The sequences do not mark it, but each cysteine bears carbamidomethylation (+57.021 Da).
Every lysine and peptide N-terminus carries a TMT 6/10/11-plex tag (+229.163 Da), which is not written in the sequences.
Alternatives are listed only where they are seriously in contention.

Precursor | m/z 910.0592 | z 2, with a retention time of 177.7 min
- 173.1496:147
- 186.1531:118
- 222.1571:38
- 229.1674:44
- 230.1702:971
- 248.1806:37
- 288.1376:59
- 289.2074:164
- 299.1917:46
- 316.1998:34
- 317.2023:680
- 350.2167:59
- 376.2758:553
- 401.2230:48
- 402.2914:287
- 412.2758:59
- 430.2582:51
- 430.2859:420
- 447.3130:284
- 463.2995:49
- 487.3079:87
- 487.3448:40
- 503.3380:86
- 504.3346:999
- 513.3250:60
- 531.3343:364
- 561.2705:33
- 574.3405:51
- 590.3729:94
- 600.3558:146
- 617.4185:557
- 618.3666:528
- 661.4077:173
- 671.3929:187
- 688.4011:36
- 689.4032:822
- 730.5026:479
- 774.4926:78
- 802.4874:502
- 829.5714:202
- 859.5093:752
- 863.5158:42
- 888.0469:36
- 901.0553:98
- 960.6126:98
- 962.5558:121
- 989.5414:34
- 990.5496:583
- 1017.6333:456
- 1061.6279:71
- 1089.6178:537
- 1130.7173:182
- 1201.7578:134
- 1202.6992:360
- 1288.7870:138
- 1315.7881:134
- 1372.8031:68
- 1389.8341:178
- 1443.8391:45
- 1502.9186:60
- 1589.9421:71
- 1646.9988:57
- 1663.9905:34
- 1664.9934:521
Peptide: SITSALGMVLLGAK
Confidence: 0.99
Modifications: only the fixed ones | Formula: C76[13C]8H149N17[15N]2O22S | Share of listed intensity explained: 89% | Bonds covered: 13 of 13 | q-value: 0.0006 | Peptide ends: one end was not made by the enzyme
What each peak is: 376.2758 is y(1) +K, 447.3130 is y(2) +A, 504.3346 is y(3) +G, 617.4185 is y(4) +L, 730.5026 is y(5) +L, 829.5714 is y(6) +V, 960.6126 is y(7) +M, 1017.6333 is y(8) +G, 1130.7173 is y(9) +L, 1201.7578 is y(10) +A, 1288.7870 is y(11) +S, 1389.8341 is y(12) +T, 1502.9186 is y(13) +I, 317.2023 is b(1) +S, 430.2859 is b(2) +I, 531.3343 is b(3) +T, 618.3666 is b(4) +S, 689.4032 is b(5) +A, 802.4874 is b(6) +L, 859.5093 is b(7) +G, 990.5496 is b(8) +M, 1089.6178 is b(9) +V, 1202.6992 is b(10) +L, 1315.7881 is b(11) +L, 1372.8031 is b(12) +G, 1443.8391 is b(13) +A, 487.3079 is y(3)-NH3, 412.2758 is b(2)-H2O, 513.3250 is b(3)-H2O, 600.3558 is b(4)-H2O, 671.3929 is b(5)-H2O, 289.2074 is a(1), 402.2914 is a(2), 503.3380 is a(3), 590.3729 is a(4), 661.4077 is a(5), 774.4926 is a(6), 962.5558 is a(8), 1061.6279 is a(9), 901.0553 is prec-H2O^2, 288.1376 is int(GMV), 401.2230 is int(LGMV), 230.1702 is tag ion

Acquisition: The analysed material came from Homo sapiens. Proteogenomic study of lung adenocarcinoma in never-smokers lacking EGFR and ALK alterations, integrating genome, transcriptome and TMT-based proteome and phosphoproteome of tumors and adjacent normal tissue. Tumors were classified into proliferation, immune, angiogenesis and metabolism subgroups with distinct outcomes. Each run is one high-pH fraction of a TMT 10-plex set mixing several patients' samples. Recorded for this sample: material: lung tissue; clinical group: never-smoker lung adenocarcinoma without EGFR or ALK alteration; extract: tryptic peptides, high-pH reversed-phase fraction, global proteome; fraction: 15. Protein cleavage by trypsin. Mass spectrometer: Q Exactive. Fragmentation method: HCD.